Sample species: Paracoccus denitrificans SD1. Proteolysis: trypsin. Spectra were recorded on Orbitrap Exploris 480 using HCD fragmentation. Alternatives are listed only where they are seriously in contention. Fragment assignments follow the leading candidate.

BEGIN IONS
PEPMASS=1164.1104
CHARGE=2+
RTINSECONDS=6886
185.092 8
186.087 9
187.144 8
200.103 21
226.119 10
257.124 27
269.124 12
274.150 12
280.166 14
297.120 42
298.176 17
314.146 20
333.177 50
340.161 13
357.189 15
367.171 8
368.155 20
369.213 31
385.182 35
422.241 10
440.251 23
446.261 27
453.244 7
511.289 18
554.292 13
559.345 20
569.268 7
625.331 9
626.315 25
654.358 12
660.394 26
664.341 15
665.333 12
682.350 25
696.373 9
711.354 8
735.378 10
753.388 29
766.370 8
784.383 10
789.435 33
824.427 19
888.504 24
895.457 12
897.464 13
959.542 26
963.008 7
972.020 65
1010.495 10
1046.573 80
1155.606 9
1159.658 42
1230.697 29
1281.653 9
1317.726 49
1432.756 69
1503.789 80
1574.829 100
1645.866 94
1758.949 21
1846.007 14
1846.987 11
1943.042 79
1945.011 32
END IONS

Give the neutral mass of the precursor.
2326.206 Da, calculated as (m/z − 1.00728) × 2.

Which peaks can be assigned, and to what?
333.177 [y3 +GEK] | 446.261 [y4 +I] | 559.345 [y5 +L] | 660.394 [y6 +T] | 789.435 [y7 +E] | 888.504 [y8 +V] | 959.542 [y9 +A] | 1046.573 [y10 +S] | 1159.658 [y11 +I] | 1230.697 [y12 +A] | 1317.726 [y13 +S] | 1432.756 [y14 +D] | 1503.789 [y15 +A] | 1574.829 [y16 +A] | 1645.866 [y17 +A] | 1758.949 [y18 +L] | 1943.042 [y20 +PS] | 972.020 [y20++] | 200.103 [b2 +AQ] | 257.124 [b3 +G] | 314.146 [b4 +G] | 385.182 [b5 +A] | 569.268 [b7 +PS] | 682.350 [b8 +L] | 753.388 [b9 +A] | 824.427 [b10 +A] | 895.457 [b11 +A] | 1010.495 [b12 +D] | 1281.653 [b15 +SAI] | 963.008 [y20-H2O++] | 297.120 [b4-NH3] | 367.171 [b5-H2O] | 368.155 [b5-NH3] | 664.341 [b8-H2O] | 735.378 [b9-H2O] | 357.189 [a5] | 654.358 [a8] | 1155.606 [p-NH3++] | 185.092 [int(PS)] | 186.087 [int(QG)] | 226.119 [int(GAP)] | 280.166 [int(PSL-H2O)] | 298.176 [int(PSL)] | 369.213 [int(APSL)] | 440.251 [int(PSLAA)] | 511.289 [int(PSLAAA)]

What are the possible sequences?
AQGGAPSLAAADSAISAVETLIGEK
ID confidence: very strong, 99%